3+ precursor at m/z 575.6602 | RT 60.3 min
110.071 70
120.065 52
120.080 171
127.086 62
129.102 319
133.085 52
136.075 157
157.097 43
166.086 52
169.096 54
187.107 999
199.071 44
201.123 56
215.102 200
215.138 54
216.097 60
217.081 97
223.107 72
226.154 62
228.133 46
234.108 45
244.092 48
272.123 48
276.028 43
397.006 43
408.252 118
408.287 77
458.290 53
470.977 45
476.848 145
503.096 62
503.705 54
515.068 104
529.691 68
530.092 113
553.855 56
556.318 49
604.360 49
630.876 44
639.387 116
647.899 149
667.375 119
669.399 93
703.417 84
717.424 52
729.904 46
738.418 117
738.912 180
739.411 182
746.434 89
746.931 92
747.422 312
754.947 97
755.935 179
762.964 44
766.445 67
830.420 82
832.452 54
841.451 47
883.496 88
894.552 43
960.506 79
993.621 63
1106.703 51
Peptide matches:
  DVGTLQRLPKVIGNQS (confidence 0.90)
Modified residues: none
Mass error: +0.4 ppm
Backbone bonds with an ion: 5 of 15
Source protein: Delta(3,5)-Delta(2,4)-dienoyl-CoA isomerase, mitochondrial (ECH1, Q13011)
Observed mass: 1723.959 Da
Peak labels:
110.071 70 n/a
120.065 52 n/a
120.080 171 n/a
127.086 62 n/a
129.102 319 n/a
133.085 52 n/a
136.075 157 n/a
157.097 43 n/a
166.086 52 n/a
169.096 54 n/a
187.107 999 a2
199.071 44 n/a
201.123 56 n/a
215.102 200 b2
215.138 54 n/a
216.097 60 y2-H2O
217.081 97 y2-NH3
223.107 72 n/a
226.154 62 n/a
228.133 46 n/a
234.108 45 y2
244.092 48 n/a
272.123 48 b3
276.028 43 n/a
397.006 43 n/a
408.252 118 n/a
408.287 77 n/a
458.290 53 n/a
470.977 45 n/a
476.848 145 n/a
503.096 62 n/a
503.705 54 n/a
515.068 104 n/a
529.691 68 n/a
530.092 113 n/a
553.855 56 n/a
556.318 49 n/a
604.360 49 b11++
630.876 44 n/a
639.387 116 n/a
647.899 149 n/a
667.375 119 n/a
669.399 93 n/a
703.417 84 n/a
717.424 52 n/a
729.904 46 n/a
738.418 117 n/a
738.912 180 n/a
739.411 182 n/a
746.434 89 b14++
746.931 92 y14-H2O++
747.422 312 y14-NH3++
754.947 97 n/a
755.935 179 y14++
762.964 44 n/a
766.445 67 n/a
830.420 82 n/a
832.452 54 n/a
841.451 47 n/a
883.496 88 b8
894.552 43 n/a
960.506 79 n/a
993.621 63 n/a
1106.703 51 n/a

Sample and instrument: Sampled organism(s): Homo sapiens. Conditions of this sample: material: tumor tissue; clinical group: clear cell renal cell carcinoma; extract: HLA class II peptides (Tü39 and L243 immunoprecipitation). These peptides were analyzed without prior protease digestion. MS instrument: LTQ Orbitrap | fragmentation: HCD.